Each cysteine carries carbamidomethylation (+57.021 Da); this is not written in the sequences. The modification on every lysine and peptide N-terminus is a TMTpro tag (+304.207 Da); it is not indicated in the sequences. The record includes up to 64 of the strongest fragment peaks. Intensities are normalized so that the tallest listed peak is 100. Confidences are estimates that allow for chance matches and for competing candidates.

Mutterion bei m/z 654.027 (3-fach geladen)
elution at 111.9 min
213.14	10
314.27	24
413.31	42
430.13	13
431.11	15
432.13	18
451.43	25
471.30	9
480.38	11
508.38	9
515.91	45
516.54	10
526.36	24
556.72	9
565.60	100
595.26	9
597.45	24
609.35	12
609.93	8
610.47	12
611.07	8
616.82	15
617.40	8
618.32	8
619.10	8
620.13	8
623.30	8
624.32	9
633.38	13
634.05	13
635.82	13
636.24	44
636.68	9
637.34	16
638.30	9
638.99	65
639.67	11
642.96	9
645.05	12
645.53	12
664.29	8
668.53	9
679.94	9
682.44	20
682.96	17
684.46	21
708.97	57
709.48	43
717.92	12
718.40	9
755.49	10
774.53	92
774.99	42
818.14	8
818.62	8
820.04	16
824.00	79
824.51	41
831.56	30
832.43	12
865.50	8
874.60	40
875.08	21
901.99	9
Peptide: DLPVTEAVFSALVTGH (almost certain, 99%)
PTMs: only the fixed ones | Calculated monoisotopic mass: 1959.0638 Da | Explained intensity: 49% | Bond coverage: 7 of 15 | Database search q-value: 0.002 | Species: Homo sapiens | Cleavage: one end was not made by the enzyme
Marked peaks:
y2	213.14
y3	314.27
y4	413.31
y5-H2O	508.38
y5	526.36
b8++	565.60
y6	597.45
b9++	638.99
b10++	682.44
y7	684.46
b11-H2O++	708.97
b11++	717.92
b12++	774.53
b13++	824.00
y8	831.56
y8 isotope	832.43
b14++	874.60

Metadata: The sample analysed here came from Homo sapiens. Sample conditions: material: cultured cells; extract: OOPS interface (RNA-bound proteins); mixed conditions: mesothelioma patient-derived cell lines 7T, 8T, 13T and healthy primary control cells. The proteins were cleaved with trypsin. Spectra from Orbitrap Fusion Lumos, fragmentation method CID. Fragments were measured at unit resolution, so match them within 0.5 m/z.